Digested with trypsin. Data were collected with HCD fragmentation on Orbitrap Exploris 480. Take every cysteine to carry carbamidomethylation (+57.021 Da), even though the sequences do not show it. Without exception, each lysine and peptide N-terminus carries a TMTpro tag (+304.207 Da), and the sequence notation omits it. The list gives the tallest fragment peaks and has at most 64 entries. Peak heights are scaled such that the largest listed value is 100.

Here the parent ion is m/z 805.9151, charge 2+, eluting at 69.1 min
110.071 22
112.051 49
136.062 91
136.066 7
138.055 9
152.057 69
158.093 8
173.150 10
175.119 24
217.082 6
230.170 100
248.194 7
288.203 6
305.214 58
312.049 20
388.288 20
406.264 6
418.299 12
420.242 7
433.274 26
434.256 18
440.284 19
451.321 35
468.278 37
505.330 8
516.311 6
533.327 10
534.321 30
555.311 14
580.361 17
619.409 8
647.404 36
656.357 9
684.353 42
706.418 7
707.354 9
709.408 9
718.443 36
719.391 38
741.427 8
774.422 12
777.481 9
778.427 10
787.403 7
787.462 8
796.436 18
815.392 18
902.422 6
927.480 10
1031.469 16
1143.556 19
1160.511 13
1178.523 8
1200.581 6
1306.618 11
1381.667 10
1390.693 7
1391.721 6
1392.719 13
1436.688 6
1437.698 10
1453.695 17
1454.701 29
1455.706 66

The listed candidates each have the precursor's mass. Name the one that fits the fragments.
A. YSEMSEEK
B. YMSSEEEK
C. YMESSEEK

Chosen: A (YSEMSEEK).

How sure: near certain
Explained peaks: cleaved tag (305.214); a1 (440.284); y1 (451.321); b1 (468.278); b2 (555.311); y2 (580.361); a3 (656.357); b3 (684.353); y3 (709.408); y4-H2O (778.427); a4 (787.403); y4 (796.436); b4 (815.392); b5 (902.422); y5 (927.480); b6 (1031.469); y7 (1143.556); b7 (1160.511)